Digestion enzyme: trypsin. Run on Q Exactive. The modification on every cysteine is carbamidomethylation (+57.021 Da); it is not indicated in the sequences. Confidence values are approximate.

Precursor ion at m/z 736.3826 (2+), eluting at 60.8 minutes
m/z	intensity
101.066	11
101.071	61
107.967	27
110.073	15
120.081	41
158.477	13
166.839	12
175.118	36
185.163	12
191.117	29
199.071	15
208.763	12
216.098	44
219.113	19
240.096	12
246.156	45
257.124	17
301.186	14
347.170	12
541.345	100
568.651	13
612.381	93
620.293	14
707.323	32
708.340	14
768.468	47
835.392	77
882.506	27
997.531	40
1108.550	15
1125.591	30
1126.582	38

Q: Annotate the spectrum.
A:
101.07: imm Q
120.08: imm F
175.12: y1
191.12: a2
219.11: b2
257.12: int. QQ
347.17: b3
541.35: y5
612.38: y6
768.47: y8
882.51: y9
997.53: y10
1125.59: y11

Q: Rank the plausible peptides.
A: AFQQDNGVAPGLVR, probability 99%